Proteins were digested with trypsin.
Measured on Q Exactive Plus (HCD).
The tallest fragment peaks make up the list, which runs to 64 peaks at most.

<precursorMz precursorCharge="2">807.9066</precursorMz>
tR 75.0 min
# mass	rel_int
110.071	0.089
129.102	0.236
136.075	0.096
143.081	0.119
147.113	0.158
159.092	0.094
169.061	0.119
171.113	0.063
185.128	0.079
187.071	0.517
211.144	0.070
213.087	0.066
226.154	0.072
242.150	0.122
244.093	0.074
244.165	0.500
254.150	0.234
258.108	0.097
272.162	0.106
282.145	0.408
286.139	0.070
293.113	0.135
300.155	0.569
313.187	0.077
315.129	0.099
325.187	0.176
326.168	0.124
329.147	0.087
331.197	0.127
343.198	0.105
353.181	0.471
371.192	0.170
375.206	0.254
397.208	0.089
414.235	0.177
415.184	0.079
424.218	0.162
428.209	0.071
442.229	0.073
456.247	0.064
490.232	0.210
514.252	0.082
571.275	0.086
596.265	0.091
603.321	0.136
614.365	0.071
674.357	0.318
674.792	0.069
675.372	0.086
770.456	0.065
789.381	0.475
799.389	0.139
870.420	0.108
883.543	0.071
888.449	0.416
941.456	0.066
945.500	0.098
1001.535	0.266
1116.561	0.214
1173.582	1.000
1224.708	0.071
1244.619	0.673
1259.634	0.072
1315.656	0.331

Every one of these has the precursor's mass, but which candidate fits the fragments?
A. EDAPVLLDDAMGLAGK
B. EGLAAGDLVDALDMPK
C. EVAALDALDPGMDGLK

EGLAAGDLVDALDMPK, option B.

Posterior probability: 99%
Peak assignments:
| m/z | ion |
|---|---|
| 129.102 | y1-H2O |
| 143.081 | int. AA |
| 147.113 | y1 |
| 169.061 | b2-H2O |
| 171.113 | int. GL |
| 185.128 | int. LA |
| 187.071 | b2 |
| 226.154 | y2-H2O |
| 242.150 | int. GLA |
| 244.093 | int. AGD |
| 244.165 | y2 |
| 272.162 | a3 |
| 282.145 | b3-H2O |
| 286.139 | int. GDL |
| 300.155 | b3 |
| 313.187 | int. GLAA |
| 315.129 | int. AAGD |
| 343.198 | a4 |
| 353.181 | b4-H2O |
| 371.192 | b4 |
| 375.206 | y3 |
| 414.235 | a5 |
| 415.184 | int. DALD |
| 424.218 | b5-H2O |
| 442.229 | b5 |
| 490.232 | y4 |
| 596.265 | b7-H2O |
| 603.321 | y5 |
| 674.357 | y6 |
| 789.381 | y7 |
| 799.389 | precursor-NH3++ |
| 888.449 | y8 |
| 941.456 | b10 |
| 1001.535 | y9 |
| 1116.561 | y10 |
| 1173.582 | y11 |
| 1244.619 | y12 |
| 1315.656 | y13 |